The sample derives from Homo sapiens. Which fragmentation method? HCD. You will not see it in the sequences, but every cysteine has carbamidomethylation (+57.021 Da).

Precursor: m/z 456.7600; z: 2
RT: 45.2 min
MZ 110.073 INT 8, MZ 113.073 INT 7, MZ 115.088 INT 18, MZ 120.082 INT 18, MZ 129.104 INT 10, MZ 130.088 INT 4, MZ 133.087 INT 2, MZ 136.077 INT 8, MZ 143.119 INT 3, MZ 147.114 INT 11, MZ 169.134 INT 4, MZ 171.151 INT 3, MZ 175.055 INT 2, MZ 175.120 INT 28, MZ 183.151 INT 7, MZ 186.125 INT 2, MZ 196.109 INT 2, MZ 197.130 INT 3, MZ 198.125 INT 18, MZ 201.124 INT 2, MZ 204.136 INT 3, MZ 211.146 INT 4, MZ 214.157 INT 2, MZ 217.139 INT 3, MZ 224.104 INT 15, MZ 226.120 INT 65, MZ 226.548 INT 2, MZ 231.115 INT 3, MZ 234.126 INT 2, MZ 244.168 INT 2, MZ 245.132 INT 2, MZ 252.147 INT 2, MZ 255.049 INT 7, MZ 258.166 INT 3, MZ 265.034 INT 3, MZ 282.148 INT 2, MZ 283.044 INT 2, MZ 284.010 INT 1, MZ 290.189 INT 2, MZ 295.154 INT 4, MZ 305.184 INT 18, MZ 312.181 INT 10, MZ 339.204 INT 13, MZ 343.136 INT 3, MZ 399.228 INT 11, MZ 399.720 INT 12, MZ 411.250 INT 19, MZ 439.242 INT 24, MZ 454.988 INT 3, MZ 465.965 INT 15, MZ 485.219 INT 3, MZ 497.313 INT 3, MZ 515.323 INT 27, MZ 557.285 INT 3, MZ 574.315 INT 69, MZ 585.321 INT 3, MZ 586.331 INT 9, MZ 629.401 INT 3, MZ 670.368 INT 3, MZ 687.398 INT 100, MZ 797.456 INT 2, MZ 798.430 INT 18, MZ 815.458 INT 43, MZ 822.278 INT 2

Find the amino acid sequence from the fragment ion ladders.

The precursor at m/z 456.7600, charge 2+, has a neutral mass of 911.505 Da.

The y-ion series, read from the C-terminus, with a start of 19.018 (water plus a proton):
y1 175.120: +156.102 = R
y2 312.181: +137.061 = H
y3 411.250: +99.069 = V
y4 574.315: +163.065 = Y
y5 687.398: +113.083 = L/I
y6 815.458: +128.060 = Q
MH+ - last y ion: 97.05 = P

The b ions, taken from the N-terminus, build up from a proton (1.007):
b2 226.120: +225.113 = perhaps P + Q (order unknown)
b3 339.204: +113.084 = L/I

Answer: the peptide is PQIYVHR, with calculated mass 911.498 Da. Note that the steps do not separate L from I.

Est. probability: 99%
Assignments:
m/z 110.07: imm(H)
m/z 136.08: imm(Y)
m/z 175.12: y1
m/z 198.13: a2
m/z 226.12: b2
m/z 295.15: y2-NH3
m/z 312.18: y2
m/z 339.20: b3
m/z 399.72: y6-NH3(2+)
m/z 411.25: y3
m/z 557.29: y4-NH3
m/z 574.32: y4
m/z 670.37: y5-NH3
m/z 687.40: y5
m/z 798.43: y6-NH3
m/z 815.46: y6